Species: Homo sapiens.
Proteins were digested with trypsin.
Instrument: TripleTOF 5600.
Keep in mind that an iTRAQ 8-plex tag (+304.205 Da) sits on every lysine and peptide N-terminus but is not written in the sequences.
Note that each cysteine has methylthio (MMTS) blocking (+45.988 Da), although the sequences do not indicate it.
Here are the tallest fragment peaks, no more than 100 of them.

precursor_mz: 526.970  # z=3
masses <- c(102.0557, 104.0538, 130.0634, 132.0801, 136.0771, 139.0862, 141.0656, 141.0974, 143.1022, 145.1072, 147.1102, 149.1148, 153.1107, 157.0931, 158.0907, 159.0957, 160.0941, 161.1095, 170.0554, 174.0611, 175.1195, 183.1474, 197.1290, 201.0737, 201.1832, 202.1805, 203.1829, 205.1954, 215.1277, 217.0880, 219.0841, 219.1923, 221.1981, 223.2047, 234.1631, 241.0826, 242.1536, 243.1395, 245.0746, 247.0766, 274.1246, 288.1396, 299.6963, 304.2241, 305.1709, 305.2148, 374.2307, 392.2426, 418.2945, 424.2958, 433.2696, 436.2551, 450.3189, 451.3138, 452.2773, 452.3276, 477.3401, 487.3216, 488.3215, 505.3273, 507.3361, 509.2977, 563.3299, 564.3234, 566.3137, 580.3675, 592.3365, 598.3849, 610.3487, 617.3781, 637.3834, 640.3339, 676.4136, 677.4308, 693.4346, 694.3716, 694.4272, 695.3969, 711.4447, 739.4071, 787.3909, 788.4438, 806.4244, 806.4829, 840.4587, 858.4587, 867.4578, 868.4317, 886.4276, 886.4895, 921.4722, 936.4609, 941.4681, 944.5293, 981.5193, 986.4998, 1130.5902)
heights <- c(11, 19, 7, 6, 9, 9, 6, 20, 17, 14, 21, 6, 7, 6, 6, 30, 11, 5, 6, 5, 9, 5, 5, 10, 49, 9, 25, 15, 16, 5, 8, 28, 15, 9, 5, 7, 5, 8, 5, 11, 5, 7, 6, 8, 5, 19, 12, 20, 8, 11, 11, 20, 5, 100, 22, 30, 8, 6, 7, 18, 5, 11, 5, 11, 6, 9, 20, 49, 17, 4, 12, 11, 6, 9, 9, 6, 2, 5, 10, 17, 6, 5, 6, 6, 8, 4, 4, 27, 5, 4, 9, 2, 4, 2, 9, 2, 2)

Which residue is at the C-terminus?
Lysine, written K.

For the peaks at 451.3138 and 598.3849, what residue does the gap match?
Between the peaks lies a gap of 147.0711, matching phenylalanine (F), for which the residue mass is 147.0684.

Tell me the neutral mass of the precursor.
1577.888 Da; that is (m/z − 1.00728) times 3.

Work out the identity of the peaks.
y(1) +K (451.3138), y(2) +F (598.3849), y(2)^2+ (299.6963), y(7)^2+ (564.3234), b(1) +F (452.2773), b(2) +G (509.2977), b(3) +T (610.3487), b(4) +E (739.4071), b(5) +E (868.4317), b(6) +L (981.5193), b(3)-H2O (592.3365), E immonium (102.0557)

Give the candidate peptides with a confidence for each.
FGTEELFK
Reliability: very high

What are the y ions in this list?
y1, y2 and y7.

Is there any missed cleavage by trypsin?
It has none.

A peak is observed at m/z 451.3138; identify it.
What appears at m/z 451.3138 is y(1), namely the last residue (K), charge 1+.

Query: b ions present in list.
b1, b2, b3, b4, b5 and b6.